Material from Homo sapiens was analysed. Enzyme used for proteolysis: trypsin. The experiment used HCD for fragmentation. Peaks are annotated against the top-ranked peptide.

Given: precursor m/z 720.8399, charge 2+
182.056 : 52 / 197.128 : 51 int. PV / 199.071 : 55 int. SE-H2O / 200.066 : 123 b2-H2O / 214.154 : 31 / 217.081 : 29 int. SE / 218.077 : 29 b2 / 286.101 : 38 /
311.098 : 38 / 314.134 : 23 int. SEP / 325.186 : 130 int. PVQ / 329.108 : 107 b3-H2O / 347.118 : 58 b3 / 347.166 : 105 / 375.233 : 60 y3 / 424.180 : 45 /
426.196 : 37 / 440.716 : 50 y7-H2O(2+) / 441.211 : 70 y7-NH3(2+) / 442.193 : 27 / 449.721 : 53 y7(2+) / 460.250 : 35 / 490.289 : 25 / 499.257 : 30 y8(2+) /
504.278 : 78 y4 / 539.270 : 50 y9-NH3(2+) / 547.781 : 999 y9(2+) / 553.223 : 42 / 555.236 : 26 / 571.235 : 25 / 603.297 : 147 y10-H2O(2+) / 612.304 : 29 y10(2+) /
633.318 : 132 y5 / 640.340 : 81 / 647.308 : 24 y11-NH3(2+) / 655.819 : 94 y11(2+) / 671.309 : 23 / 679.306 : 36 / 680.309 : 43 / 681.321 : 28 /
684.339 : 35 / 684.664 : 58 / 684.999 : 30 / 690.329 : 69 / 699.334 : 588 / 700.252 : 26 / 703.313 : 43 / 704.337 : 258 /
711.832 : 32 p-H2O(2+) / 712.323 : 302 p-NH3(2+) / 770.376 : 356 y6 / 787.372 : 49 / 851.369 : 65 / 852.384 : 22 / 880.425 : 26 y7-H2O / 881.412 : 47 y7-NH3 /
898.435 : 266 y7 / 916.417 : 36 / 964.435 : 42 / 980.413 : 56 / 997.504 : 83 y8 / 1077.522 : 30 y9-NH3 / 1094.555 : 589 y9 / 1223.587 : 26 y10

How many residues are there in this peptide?
12 residues.

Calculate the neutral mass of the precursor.
1439.665 Da, obtained as 2 × (m/z − 1.00728).

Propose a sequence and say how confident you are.
1) [Carbamyl]-SSEPVQHEESIR (confident)